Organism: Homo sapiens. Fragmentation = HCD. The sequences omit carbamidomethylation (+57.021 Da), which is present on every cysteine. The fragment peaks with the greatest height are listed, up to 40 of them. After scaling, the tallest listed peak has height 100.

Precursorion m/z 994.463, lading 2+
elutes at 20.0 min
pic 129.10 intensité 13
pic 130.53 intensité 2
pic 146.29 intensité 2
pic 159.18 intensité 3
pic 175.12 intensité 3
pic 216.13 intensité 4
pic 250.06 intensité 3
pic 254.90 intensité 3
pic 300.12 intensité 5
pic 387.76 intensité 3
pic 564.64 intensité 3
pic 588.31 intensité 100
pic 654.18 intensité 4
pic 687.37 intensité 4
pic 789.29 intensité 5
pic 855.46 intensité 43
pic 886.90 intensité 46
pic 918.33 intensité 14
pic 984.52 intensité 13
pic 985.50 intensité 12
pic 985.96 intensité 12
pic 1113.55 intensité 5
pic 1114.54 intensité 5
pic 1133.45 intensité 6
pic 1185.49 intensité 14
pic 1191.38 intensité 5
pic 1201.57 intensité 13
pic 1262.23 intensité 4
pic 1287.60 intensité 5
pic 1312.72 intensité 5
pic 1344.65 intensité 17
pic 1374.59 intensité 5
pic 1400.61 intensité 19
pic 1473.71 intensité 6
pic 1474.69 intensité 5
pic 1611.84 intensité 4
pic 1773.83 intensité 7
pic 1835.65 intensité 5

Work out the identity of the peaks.
y1 (175.12) | b2 (216.13) | int(PSD) (300.12) | y6 (588.31) | y7 (687.37) | y9 (855.46) | y18(2+) (886.90) | y10 (984.52) | precursor-17(2+) (985.96) | y11 (1113.55) | y11 iso1 (1114.54) | b11 (1133.45) | y13 (1287.60) | y14 (1344.65) | b14 (1400.61) | y15 (1473.71)

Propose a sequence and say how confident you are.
{"SKPSDEGSSEEPAVPSGTAR": "confident"}

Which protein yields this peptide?
Rho GTPase-activating protein 36 (ARHGAP36, Q6ZRI8), residues 490 to 509.